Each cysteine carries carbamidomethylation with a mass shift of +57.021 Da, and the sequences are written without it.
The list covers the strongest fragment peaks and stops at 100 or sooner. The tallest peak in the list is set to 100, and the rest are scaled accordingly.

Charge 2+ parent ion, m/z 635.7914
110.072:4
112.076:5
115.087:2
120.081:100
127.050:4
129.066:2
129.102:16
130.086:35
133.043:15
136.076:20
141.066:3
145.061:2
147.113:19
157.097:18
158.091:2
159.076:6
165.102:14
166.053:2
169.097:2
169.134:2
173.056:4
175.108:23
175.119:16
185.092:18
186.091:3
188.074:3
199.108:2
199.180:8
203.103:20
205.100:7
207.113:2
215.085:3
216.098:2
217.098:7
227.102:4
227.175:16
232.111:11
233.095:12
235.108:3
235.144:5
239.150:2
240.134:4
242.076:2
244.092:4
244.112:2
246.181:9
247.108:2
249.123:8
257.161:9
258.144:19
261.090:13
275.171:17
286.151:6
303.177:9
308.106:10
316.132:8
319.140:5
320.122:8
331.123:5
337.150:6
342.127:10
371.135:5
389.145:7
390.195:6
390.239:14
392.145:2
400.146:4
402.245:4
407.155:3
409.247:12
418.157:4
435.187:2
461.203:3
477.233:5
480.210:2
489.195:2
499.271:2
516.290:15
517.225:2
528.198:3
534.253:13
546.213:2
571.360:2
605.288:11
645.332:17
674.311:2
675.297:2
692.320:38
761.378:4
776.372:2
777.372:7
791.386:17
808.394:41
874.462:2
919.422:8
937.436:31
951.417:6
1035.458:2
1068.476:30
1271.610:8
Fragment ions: 808.394 [y_6] | 937.436 [y_7] | 1068.476 [y_8] | 175.108 [a_2] | 136.076 [Y immonium] | 203.103 [b_2] | 185.092 [b_2-H2O] | 645.332 [y_5] | 175.119 [y_1] | 516.290 [y_4] | 303.177 [y_2] | 919.422 [y_7-H2O] | 316.132 [b_3-H2O] | 389.145 [YEN-H2O internal] | 286.151 [y_2-NH3] | 402.245 [y_3] | 407.155 [YEN internal] | 158.091 [y_1-NH3]
Candidates:
#1 TTMEYENVQR: 0.99
PTMs: none; Formula: C52H83N15O20S; Monoisotopic mass: 1269.5660 Da; Intensity explained: 30%; Cleavages seen: 8 of 9; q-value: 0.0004; Order not shown by the fragments: none

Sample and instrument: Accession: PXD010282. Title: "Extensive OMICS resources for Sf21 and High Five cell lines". The study covers Spodoptera frugiperda and Trichoplusia ni. The protease here was trypsin. Fragment m/z values are singly charged equivalents where a charge could be assigned, and as recorded otherwise.